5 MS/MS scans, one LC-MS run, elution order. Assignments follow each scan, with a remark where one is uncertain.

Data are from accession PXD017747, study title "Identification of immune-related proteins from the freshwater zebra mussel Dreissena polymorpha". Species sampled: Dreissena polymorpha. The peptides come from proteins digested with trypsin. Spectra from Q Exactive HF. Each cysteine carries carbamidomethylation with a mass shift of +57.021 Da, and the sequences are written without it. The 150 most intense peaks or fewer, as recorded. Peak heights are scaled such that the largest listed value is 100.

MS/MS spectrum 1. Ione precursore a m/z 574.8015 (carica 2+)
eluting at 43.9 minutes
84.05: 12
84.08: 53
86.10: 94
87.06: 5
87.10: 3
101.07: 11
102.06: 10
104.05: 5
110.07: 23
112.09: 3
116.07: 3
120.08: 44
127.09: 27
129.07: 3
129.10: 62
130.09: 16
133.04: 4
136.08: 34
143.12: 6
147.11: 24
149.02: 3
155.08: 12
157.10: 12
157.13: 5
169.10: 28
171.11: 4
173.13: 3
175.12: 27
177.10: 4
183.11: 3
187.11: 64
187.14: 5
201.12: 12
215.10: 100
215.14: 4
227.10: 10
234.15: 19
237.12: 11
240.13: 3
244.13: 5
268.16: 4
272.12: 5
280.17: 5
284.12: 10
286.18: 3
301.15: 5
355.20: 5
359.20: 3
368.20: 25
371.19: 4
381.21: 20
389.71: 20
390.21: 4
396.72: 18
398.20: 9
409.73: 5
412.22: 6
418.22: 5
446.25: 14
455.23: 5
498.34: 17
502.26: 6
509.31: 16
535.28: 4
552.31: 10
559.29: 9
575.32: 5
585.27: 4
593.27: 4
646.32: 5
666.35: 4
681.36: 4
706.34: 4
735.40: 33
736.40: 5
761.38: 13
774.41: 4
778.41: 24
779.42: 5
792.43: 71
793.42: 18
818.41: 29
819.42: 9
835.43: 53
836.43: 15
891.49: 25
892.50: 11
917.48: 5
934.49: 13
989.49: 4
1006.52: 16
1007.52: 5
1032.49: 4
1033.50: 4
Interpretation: VDVGPEK(+43.01)FSK
Match confidence: probable
Other candidates: (+43.01)-VDVGPEKFSK, outside chance
Positional isomers that this scan does not fully resolve.
Molecular formula: C51H81N13O17; Source protein: Uncharacterized protein (DPMN_118122, A0A9D4JN80); Observed mass: 1147.588 Da
Annotated peaks (best match): {"147.11": "y1", "234.15": "y2", "381.21": "y3", "552.31": "y4", "681.36": "y5", "778.41": "y6", "389.71": "y6²⁺", "835.43": "y7", "418.22": "y7²⁺", "934.49": "y8", "215.10": "b2", "371.19": "b4", "129.10": "y1-H2O", "130.09": "y1-NH3", "535.28": "y4-NH3", "761.38": "y6-NH3", "818.41": "y7-NH3", "917.48": "y8-NH3", "1032.49": "y9-NH3", "187.11": "a2", "286.18": "a3", "272.12": "int(DVG)", "284.12": "int(GPE)", "398.20": "int(PEK(+43.01))", "455.23": "int(GPEK(+43.01))", "84.05": "imm(E-H2O)", "84.08": "imm(K-NH3)", "102.06": "imm(E)", "120.08": "imm(F)", "390.21": "y6²⁺ isotope", "779.42": "y6 isotope", "819.42": "y7-NH3 isotope", "836.43": "y7 isotope"}

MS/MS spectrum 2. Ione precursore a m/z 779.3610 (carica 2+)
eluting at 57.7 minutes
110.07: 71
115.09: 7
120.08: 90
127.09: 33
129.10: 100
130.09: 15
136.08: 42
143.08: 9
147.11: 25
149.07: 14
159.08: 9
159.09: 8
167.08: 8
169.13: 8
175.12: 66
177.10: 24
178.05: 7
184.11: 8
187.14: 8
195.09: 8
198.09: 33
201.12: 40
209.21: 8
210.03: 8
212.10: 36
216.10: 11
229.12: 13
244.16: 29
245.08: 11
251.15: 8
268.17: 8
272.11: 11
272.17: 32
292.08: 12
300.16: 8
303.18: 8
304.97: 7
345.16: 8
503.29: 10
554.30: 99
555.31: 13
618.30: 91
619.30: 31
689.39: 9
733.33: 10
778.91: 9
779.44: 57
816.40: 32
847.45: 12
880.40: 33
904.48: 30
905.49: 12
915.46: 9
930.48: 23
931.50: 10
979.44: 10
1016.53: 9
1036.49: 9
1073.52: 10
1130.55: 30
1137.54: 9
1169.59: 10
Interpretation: ASGFGGTVFDPAM(+15.99)QR isolated at M+1
Match confidence: probable
Other candidates: none close
Molecular formula: C67H101N19O22S; Source protein: NADH dehydrogenase [ubiquinone] 1 beta subcomplex subunit 4 (DPMN_055450, A0A9D4HU37); Observed mass: 1556.707 Da (M+1 peak)
Annotated peaks: {"175.12": "y1", "303.18": "y2", "618.30": "y5", "733.33": "y6", "880.40": "y7", "1137.54": "y10", "159.08": "b2", "216.10": "b3", "554.30": "y5-CH4SO", "816.40": "y7-CH4SO", "198.09": "b3-H2O", "345.16": "b4-H2O", "120.08": "imm(F)", "555.31": "y5-CH4SO isotope", "619.30": "y5 isotope"}

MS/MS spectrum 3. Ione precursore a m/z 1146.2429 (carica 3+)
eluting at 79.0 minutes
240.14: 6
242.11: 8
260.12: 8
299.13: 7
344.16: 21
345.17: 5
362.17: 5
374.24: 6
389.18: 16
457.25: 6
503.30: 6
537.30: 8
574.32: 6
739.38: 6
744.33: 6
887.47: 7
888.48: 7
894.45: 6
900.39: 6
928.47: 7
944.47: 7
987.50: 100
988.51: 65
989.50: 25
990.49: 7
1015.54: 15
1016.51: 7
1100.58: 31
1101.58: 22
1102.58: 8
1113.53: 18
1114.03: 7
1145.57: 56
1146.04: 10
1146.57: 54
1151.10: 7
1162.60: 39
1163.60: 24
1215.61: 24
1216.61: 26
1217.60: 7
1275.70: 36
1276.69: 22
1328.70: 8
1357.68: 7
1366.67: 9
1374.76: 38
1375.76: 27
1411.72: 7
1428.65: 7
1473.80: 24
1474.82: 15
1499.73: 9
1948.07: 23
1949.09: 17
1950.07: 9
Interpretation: STQAGGNQSIQ(+0.98)SGGSQPYTLVVLFQNHVYNLK
Match confidence: outside chance
Other candidates: STQAGGNQSIQSGGSQ(+0.98)PYTLVVLFQNHVYNLK, outside chance; STQAGGNQSIQSGGSQPYTLVVLFQNHVYNLK isolated at M+1, outside chance; STQAGGN(+0.98)QSIQSGGSQPYTLVVLFQNHVYNLK, outside chance
Either deamidation, or the instrument picked a heavier isotope.
Source protein: SH2 domain-containing protein (DPMN_168722, A0A9D4IXH9); Observed mass: 3435.707 Da
Annotated peaks (best match): {"374.24": "y3", "537.30": "y4", "887.47": "y7", "1015.54": "y8", "1162.60": "y9", "1275.70": "y10", "1374.76": "y11", "1473.80": "y12", "1948.07": "y16", "744.33": "b8", "299.13": "b3-H2O", "344.16": "int(PYT-H2O)", "362.17": "int(PYT)", "389.18": "int(QPY)", "574.32": "int(PYTLV)", "345.17": "int(PYT-H2O) isotope", "1163.60": "y9 isotope", "1375.76": "y11 isotope"}

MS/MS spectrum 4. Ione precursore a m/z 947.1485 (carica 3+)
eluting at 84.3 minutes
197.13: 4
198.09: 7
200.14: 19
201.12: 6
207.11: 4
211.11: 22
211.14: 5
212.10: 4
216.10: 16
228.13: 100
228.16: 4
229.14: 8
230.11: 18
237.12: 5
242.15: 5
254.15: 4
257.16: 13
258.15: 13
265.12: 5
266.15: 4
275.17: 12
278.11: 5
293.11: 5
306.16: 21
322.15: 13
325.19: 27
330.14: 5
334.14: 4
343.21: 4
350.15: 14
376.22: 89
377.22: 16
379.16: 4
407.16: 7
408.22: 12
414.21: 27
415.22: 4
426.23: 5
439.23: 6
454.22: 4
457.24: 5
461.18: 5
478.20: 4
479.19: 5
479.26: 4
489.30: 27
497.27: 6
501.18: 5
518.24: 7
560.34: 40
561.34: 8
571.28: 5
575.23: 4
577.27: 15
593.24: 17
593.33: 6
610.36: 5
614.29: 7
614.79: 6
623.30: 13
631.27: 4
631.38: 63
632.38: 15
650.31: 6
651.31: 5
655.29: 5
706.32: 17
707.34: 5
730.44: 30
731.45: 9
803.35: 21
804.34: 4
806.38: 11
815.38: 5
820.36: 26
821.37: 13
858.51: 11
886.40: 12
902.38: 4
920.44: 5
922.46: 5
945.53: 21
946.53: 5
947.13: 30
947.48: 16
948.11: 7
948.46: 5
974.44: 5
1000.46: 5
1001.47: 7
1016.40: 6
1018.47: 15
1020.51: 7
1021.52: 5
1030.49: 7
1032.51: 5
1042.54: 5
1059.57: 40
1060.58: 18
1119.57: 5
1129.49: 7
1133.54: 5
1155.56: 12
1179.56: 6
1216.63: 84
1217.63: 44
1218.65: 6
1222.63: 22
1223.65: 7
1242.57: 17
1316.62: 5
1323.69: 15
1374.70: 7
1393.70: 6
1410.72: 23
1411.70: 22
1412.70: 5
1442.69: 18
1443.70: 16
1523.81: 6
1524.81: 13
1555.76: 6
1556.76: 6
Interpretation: QVINNACATQAILSILLNCSHPDMR
Match confidence: favoured
Other candidates: none close
Observed mass: 2838.424 Da
Annotated peaks: {"306.16": "y2", "518.24": "y4", "655.29": "y5", "1016.40": "y8", "1129.49": "y9", "1242.57": "y10", "1442.69": "y12", "1555.76": "y13", "1020.51": "y18²⁺", "228.13": "b2", "211.11": "b2-NH3", "623.30": "b6-NH3", "200.14": "a2", "947.13": "precursor³⁺", "229.14": "b2 isotope", "1443.70": "y12 isotope", "1556.76": "y13 isotope"}

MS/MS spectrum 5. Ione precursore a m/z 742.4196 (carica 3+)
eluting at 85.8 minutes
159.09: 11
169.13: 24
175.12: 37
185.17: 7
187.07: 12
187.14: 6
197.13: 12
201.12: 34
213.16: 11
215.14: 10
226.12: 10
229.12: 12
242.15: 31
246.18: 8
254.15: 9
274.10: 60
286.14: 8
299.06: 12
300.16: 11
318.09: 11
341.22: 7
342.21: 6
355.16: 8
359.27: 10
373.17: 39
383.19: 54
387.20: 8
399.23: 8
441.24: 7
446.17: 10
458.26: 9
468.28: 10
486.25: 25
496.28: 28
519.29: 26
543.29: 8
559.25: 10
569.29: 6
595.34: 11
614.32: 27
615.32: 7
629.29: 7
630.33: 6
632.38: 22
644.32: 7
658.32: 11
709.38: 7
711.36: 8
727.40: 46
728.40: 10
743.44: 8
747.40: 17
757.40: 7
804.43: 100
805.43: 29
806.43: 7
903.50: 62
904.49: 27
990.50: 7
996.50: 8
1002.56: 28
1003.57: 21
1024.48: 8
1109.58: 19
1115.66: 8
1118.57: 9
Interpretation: SGEVIQIPVGEIVVGDICLVK isolated at M+1
Match confidence: secure
Other candidates: none close
Molecular formula: C99H170N24O31S; Source protein: Cation-transporting P-type ATPase N-terminal domain-containing protein (DPMN_121501, A0A9D4JTL6); Observed mass: 2224.237 Da (M+1 peak)
Annotated peaks: {"246.18": "y2", "359.27": "y3", "519.29": "y4", "632.38": "y5", "747.40": "y6", "804.43": "y7", "903.50": "y8", "1002.56": "y9", "1115.66": "y10", "274.10": "b3", "373.17": "b4", "486.25": "b5", "614.32": "b6", "727.40": "b7", "1109.58": "b11", "355.16": "b4-H2O", "709.38": "b7-H2O", "458.26": "a5", "169.13": "int(PV-CO)", "185.17": "int(VI-CO)", "187.07": "int(GE)", "197.13": "int(PV)", "201.12": "int(EV-CO)", "213.16": "int(VI)", "229.12": "int(EV)", "242.15": "int(IQ)", "254.15": "int(PVG)", "286.14": "int(GEV)", "300.16": "int(GEI)", "341.22": "int(VIQ)", "383.19": "int(PVGE)", "399.23": "int(GEVI)", "446.17": "int(GDIC)", "496.28": "int(PVGEI)", "615.32": "b6 isotope", "728.40": "b7 isotope", "805.43": "y7 isotope", "806.43": "y7 2nd isotope", "1003.57": "y9 isotope"}